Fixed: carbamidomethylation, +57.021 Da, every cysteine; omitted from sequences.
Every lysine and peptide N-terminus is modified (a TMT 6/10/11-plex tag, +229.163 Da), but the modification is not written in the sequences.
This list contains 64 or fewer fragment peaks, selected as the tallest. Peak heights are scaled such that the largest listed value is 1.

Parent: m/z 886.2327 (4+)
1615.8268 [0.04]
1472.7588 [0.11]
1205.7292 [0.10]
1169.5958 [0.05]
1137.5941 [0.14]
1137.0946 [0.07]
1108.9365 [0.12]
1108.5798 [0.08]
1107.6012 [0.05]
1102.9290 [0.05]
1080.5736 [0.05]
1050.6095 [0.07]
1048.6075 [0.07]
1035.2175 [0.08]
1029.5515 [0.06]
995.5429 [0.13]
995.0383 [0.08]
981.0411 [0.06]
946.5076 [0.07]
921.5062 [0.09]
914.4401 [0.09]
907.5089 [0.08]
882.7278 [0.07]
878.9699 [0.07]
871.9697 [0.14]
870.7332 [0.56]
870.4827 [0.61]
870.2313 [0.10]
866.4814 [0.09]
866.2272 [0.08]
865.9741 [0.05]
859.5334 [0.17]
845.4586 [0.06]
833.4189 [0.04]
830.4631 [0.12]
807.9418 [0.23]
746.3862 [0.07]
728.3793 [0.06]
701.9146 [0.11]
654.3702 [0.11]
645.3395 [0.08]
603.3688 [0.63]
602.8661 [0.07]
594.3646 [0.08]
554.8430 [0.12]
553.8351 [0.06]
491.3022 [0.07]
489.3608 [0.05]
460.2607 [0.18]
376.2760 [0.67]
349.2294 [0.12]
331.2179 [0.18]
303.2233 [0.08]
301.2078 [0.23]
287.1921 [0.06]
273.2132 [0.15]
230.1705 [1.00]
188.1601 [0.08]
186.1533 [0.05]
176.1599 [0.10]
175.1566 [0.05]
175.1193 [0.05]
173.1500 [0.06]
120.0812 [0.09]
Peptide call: TEGGATVTVKDD[Dehydrated]QVFSM[Oxidation]NPPKYDK
Certainty: 0.45
Other possibilities: TEGGATVTVKD[Dehydrated]DQVFSM[Oxidation]NPPKYDK 0.40
Localization is not certain.
Protein: Myosin-4 (Myh4, Q5SX39)
Protein's organism: Mus musculus
Precursor neutral mass: 3540.902 Da
Fragment annotation (best match): imm(F) = 120.0812 | intact tag = 230.1705 | a(1)+ = 303.2233 | b(1)+ = 331.2179 | y(1)+ = 376.2760 | b(2)+ = 460.2607 | y(2)+ = 491.3022 | y(5)++ = 554.8430 | y(6)-H2O++ = 594.3646 | y(6)++ = 603.3688 | b(5)+ = 645.3395 | y(3)+ = 654.3702 | b(10)++ = 701.9146 | b(6)-H2O+ = 728.3793 | b(6)+ = 746.3862 | b(12)++ = 807.9418 | internal PPKYD = 830.4631 | b(7)+ = 845.4586 | precursor-CH4SO++++ = 870.2313 | b(13)++ = 871.9697 | b(14)++ = 921.5062 | b(8)+ = 946.5076 | b(15)++ = 995.0383 | b(15)++ isotope = 995.5429 | b(16)-H2O++ = 1029.5515 | y(6)+ = 1205.7292

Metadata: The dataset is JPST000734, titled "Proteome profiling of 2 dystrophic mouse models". The sample analysed here came from Mus musculus. The sample: strain: C57BL/6 background; material: tibialis anterior muscle; health: mixed: healthy and Duchenne muscular dystrophy models; time: 80 weeks of age; multiplexed genotypes: wild type, mdx, mdx52 (3 mice each); fraction: IEF fraction 46. The digesting enzyme was trypsin. Instrument: Q Exactive (fragmentation by HCD).